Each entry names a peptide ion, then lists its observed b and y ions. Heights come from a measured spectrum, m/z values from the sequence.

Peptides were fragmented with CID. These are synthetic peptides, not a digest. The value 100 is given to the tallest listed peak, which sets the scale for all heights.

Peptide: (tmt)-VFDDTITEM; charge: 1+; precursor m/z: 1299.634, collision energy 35
476.307[6] (b2)
493.233[2] (y4)
591.334[50] (b3)
706.361[89] (b4)
807.409[54] (b5)
920.493[79] (b6)
971.403[1] (y8)
1021.540[38] (b7)
1150.583[100] (b8)

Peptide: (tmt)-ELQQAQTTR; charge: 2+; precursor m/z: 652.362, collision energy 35
276.167[8] (y2)
352.688[2] (y6²⁺)
359.213[75] (b1)
377.214[11] (y3)
416.717[2] (y7²⁺)
472.297[45] (b2)
473.259[10] (y8²⁺)
505.273[24] (y4)
576.310[30] (y5)
600.355[71] (b3)
704.369[34] (y6)
728.414[62] (b4)
799.451[61] (b5)
832.427[46] (y7)
927.510[64] (b6)
945.511[100] (y8)
1028.557[21] (b7)
1129.605[44] (b8)

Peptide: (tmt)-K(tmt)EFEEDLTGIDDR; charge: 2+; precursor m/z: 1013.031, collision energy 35
290.146[8] (y2)
405.173[2] (y3)
575.278[5] (y5)
587.428[10] (b1)
618.829[15] (b6²⁺)
675.371[2] (b7²⁺)
676.326[5] (y6)
716.471[15] (b2)
725.895[3] (b8²⁺)
754.406[8] (b9²⁺)
789.410[77] (y7)
810.948[2] (b10²⁺)
863.539[6] (b3)
868.461[6] (b11²⁺)
904.437[14] (y8)
925.975[22] (b12²⁺)
992.582[15] (b4)
1033.480[8] (y9)
1121.624[15] (b5)
1162.522[4] (y10)
1236.651[100] (b6)
1309.591[13] (y11)
1349.735[8] (b7)
1438.633[7] (y12)
1450.783[4] (b8)
1507.804[3] (b9)
1620.889[4] (b10)
1735.915[45] (b11)
1850.942[29] (b12)

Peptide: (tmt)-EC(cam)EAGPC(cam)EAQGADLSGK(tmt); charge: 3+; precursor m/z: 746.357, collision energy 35
359.213[3] (b1)
376.276[19] (y1)
433.297[98] (y2)
438.753[2] (y7²⁺)
502.782[7] (y8²⁺)
519.243[6] (b2)
520.329[100] (y3)
538.301[1] (y9²⁺)
602.822[3] (y10²⁺)
633.413[28] (y4)
648.286[12] (b3)
682.838[6] (y11²⁺)
719.323[42] (b4)
731.364[20] (y12²⁺)
759.875[3] (y13²⁺)
776.345[17] (b5)
795.393[6] (y14²⁺)
819.477[6] (y6)
859.914[20] (y15²⁺)
873.397[1] (b6)
876.499[19] (y7)
1004.557[6] (y8)
1033.428[8] (b7)
1075.594[3] (y9)
1162.471[12] (b8)
1233.508[16] (b9)
1361.566[9] (b10)
1418.588[1] (b11)

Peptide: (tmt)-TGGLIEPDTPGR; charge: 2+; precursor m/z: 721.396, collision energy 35
329.193[5] (y3)
331.218[2] (b1)
386.185[22] (y7²⁺)
388.239[3] (b2)
430.241[78] (y4)
445.261[3] (b3)
527.780[1] (y10²⁺)
558.345[11] (b4)
642.321[34] (y6)
671.429[18] (b5)
771.363[5] (y7)
800.472[55] (b6)
884.447[5] (y8)
997.531[2] (y9)
1012.551[100] (b8)
1054.553[2] (y10)
1111.574[6] (y11)
1113.599[8] (b9)
1267.673[2] (b11)

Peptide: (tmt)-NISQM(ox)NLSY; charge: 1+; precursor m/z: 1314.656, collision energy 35
457.297[19] (b2)
544.329[15] (b3)
672.388[36] (b4)
819.423[18] (b5)
858.366[2] (y7)
933.466[37] (b6)
971.450[3] (y8)
1046.550[100] (b7)
1133.582[86] (b8)

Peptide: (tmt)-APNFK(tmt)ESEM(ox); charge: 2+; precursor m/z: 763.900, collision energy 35
301.207[38] (b1)
508.252[2] (y6²⁺)
508.818[11] (b5²⁺)
512.303[5] (b3)
573.340[59] (b6²⁺)
613.800[25] (y8²⁺)
616.856[23] (b7²⁺)
659.371[6] (b4)
681.377[100] (b8²⁺)
868.428[3] (y5)
1015.497[4] (y6)
1016.629[2] (b5)
1129.540[2] (y7)
1145.672[3] (b6)
1226.592[54] (y8)

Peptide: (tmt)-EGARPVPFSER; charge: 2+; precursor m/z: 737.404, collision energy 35
304.162[2] (y2)
359.213[10] (b1)
391.194[2] (y3)
416.234[3] (b2)
420.250[2] (b6²⁺)
468.777[1] (b7²⁺)
487.271[5] (b3)
529.791[1] (y9²⁺)
542.311[3] (b8²⁺)
558.301[100] (y10²⁺)
585.827[5] (b9²⁺)
635.315[13] (y5)
643.372[20] (b4)
650.348[42] (b10²⁺)
831.436[48] (y7)
839.494[9] (b6)
1083.615[3] (b8)
1115.596[5] (y10)
1170.647[4] (b9)
1299.689[39] (b10)

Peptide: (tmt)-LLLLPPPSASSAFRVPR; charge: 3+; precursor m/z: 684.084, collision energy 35
272.172[3] (y2)
343.254[20] (b1)
371.240[4] (y3)
373.227[2] (y6²⁺)
416.743[1] (y7²⁺)
456.338[32] (b2)
460.259[1] (y8²⁺)
495.778[1] (y9²⁺)
527.341[2] (y4)
539.294[2] (y10²⁺)
569.422[100] (b3)
587.820[12] (y11²⁺)
636.346[38] (y12²⁺)
674.410[6] (y5)
741.415[39] (y14²⁺)
745.447[3] (y6)
779.559[3] (b5)
797.957[32] (y15²⁺)
832.479[4] (y7)
840.506[8] (b14²⁺)
854.499[52] (y16²⁺)
876.612[2] (b6)
890.040[4] (b15²⁺)
919.511[2] (y8)
938.567[5] (b16²⁺)
973.665[2] (b7)
990.548[1] (y9)
1060.697[3] (b8)
1077.580[2] (y10)
1174.633[5] (y11)
1271.686[3] (y12)
1368.738[3] (y13)

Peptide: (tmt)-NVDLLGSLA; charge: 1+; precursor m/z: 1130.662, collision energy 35
344.213[6] (b1)
443.282[11] (b2)
460.277[2] (y5)
558.308[100] (b3)
671.393[61] (b4)
784.477[84] (b5)
841.498[46] (b6)
928.530[70] (b7)
1041.614[60] (b8)

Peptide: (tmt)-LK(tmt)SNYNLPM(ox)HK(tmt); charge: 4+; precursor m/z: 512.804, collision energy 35
257.171[15] (y2²⁺)
350.760[5] (b2²⁺)
376.276[30] (y1)
379.215[30] (y4²⁺)
394.276[5] (b3²⁺)
435.757[5] (y5²⁺)
451.297[10] (b4²⁺)
492.779[45] (y6²⁺)
532.829[15] (b5²⁺)
558.313[15] (b10³⁺)
589.850[65] (b6²⁺)
631.332[30] (y8²⁺)
646.392[100] (b7²⁺)
660.370[5] (y3)
757.423[5] (y4)
768.436[5] (b9²⁺)

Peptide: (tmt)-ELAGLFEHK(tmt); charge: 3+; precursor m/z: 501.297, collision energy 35
188.642[2] (y1²⁺)
257.171[76] (y2²⁺)
321.692[10] (y3²⁺)
359.213[6] (b1)
376.276[97] (y1)
395.226[21] (y4²⁺)
451.768[3] (y5²⁺)
472.297[13] (b2)
480.279[7] (y6²⁺)
513.335[80] (y2)
515.798[3] (y7²⁺)
543.334[7] (b3)
563.808[46] (b8²⁺)
572.340[18] (y8²⁺)
600.355[44] (b4)
642.377[28] (y3)
713.440[100] (b5)
789.446[8] (y4)
860.508[29] (b6)
989.551[41] (b7)

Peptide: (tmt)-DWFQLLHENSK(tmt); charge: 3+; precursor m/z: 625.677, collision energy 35
232.158[1] (y2²⁺)
345.197[4] (b1)
376.276[13] (y1)
422.230[76] (y5²⁺)
463.308[27] (y2)
478.772[13] (y6²⁺)
531.276[3] (b2)
535.314[4] (y7²⁺)
577.351[79] (y3)
585.319[68] (b7²⁺)
599.343[2] (y8²⁺)
649.840[42] (b8²⁺)
672.877[1] (y9²⁺)
678.345[8] (b3)
706.393[100] (y4)
750.378[12] (b10²⁺)
765.917[6] (y10²⁺)
806.403[32] (b4)
843.452[39] (y5)
919.488[43] (b5)
956.536[6] (y6)
1032.572[66] (b6)
1069.620[1] (y7)

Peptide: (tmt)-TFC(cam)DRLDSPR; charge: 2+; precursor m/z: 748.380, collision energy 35
272.172[3] (y2)
331.218[3] (b1)
359.204[73] (y3)
474.231[2] (y4)
478.286[2] (b2)
569.282[15] (b7²⁺)
583.275[1] (y9²⁺)
587.315[8] (y5)
612.798[3] (b8²⁺)
638.317[4] (b3)
661.324[15] (b9²⁺)
743.416[3] (y6)
753.344[19] (b4)
858.443[2] (y7)
909.445[3] (b5)
1022.529[2] (b6)
1137.556[100] (b7)
1165.542[1] (y9)
1224.588[3] (b8)
1321.641[5] (b9)